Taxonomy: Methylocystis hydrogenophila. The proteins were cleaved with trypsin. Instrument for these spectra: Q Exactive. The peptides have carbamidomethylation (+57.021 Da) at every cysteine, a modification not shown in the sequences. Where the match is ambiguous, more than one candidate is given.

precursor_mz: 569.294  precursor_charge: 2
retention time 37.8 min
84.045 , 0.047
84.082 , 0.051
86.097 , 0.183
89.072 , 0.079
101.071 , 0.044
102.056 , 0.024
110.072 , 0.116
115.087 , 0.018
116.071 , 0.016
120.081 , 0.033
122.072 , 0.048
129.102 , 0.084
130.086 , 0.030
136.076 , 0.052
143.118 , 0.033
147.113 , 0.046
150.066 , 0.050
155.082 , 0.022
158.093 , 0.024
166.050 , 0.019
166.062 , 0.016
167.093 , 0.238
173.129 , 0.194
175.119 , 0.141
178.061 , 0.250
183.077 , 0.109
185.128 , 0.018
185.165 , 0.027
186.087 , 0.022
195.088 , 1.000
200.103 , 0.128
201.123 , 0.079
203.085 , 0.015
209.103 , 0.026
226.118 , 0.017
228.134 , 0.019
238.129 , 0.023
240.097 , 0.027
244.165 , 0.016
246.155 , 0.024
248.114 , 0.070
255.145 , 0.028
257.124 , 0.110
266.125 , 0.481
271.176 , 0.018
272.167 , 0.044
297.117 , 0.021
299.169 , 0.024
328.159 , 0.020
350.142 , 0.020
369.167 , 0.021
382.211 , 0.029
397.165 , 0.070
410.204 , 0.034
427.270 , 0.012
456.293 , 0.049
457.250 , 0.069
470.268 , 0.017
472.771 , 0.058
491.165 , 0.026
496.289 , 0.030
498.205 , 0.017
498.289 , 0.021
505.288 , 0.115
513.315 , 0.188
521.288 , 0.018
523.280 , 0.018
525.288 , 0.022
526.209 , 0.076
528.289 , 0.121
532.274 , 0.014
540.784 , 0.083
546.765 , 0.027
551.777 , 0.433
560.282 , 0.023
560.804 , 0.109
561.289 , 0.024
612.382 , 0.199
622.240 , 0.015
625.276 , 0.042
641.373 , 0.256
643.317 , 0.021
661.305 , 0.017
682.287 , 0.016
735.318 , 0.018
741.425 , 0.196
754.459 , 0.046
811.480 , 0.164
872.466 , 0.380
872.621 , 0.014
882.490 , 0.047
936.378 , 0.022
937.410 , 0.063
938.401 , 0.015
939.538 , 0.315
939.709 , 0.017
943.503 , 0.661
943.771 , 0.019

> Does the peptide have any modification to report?
No, there is none to report.

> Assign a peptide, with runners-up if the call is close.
{"GHAMEVGPLAR": 0.99}

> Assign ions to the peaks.
* 84.05 = Imm-E-18
* 86.10 = Imm-L/I
* 102.06 = Imm-E
* 110.07 = Imm-H
* 155.08 = int. GP
* 158.09 = y1-17
* 167.09 = a2
* 175.12 = y1
* 185.13 = int. LA
* 195.09 = b2
* 203.09 = int. AM
* 209.10 = int. HA
* 238.13 = a3
* 246.16 = y2
* 248.11 = b3-18
* 266.13 = b3
* 397.17 = b4
* 456.29 = y4
* 496.29 = y5-17
* 513.32 = y5
* 526.21 = b5
* 532.27 = y10-17^2+
* 540.78 = y10^2+
* 612.38 = y6
* 625.28 = b6
* 741.43 = y7
* 872.47 = y8
* 943.50 = y9

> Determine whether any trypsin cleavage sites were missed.
It has none.

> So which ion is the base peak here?
Ion b2 is the peak at m/z 195.088: the first 2 residues (GH), charge 1+.